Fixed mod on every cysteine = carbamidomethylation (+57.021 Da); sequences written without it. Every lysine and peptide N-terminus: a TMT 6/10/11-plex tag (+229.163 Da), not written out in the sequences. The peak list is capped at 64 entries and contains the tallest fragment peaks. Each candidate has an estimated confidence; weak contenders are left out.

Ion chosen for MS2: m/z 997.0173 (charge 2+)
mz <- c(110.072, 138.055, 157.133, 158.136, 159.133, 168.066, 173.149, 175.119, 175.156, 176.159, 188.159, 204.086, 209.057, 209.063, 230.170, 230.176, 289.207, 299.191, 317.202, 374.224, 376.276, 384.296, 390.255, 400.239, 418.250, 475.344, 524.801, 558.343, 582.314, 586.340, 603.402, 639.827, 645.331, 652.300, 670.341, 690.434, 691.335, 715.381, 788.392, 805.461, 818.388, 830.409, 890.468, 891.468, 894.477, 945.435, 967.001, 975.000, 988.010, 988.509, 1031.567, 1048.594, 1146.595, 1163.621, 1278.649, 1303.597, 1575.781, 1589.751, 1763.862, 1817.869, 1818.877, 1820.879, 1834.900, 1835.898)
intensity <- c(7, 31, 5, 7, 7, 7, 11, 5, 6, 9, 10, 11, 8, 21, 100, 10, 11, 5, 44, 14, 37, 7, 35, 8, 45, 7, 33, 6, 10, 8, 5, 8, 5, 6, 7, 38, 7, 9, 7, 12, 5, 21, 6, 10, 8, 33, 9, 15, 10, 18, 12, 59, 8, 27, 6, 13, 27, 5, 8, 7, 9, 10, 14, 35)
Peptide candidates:
- STPAEDDSRDSQVK (very strong, 99%)
Chemical formula: C76[13C]8H139N21[15N]2O32
Calculated monoisotopic mass: 1992.0166 Da
Error: +1.7 ppm
Intensity explained: 66%
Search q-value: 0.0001
Source protein: LIM domain and actin-binding protein 1 (LIMA1, Q9UHB6)
Position in protein: 336-349
Residues the ladder does not order: P3-A4, S8-R9
Fragment matches: y(1)+ +K 376.276, y(2)+ +V 475.344, y(3)+ +Q 603.402, y(4)+ +S 690.434, y(5)+ +D 805.461, y(7)+ +SR 1048.594, y(7)++ 524.801, y(8)+ +D 1163.621, y(8)++ 582.314, y(9)+ +D 1278.649, y(9)++ 639.827, y(12)+ +PAE 1575.781, y(12)++ 788.392, b(1)+ +S 317.202, b(2)+ +T 418.250, b(4)+ +PA 586.340, b(5)+ +E 715.381, b(6)+ +D 830.409, b(7)+ +D 945.435, b(10)+ +SRD 1303.597, b(10)++ 652.300, y(7)-NH3+ 1031.567, y(8)-NH3+ 1146.595, b(2)-H2O+ 400.239, a(1)+ 289.207, a(2)+ 390.255, a(4)+ 558.343, prec-H2O++ 988.010, prec-NH3++ 988.509, tag ion 230.170

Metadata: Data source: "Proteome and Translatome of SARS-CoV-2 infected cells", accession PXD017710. Sample source (organism): Homo sapiens. Conditions of this sample: run type: fraction series; material: cells; fraction: 1. Digested with trypsin. The mass spectrometer used was Q Exactive HF, with HCD as the fragmentation method.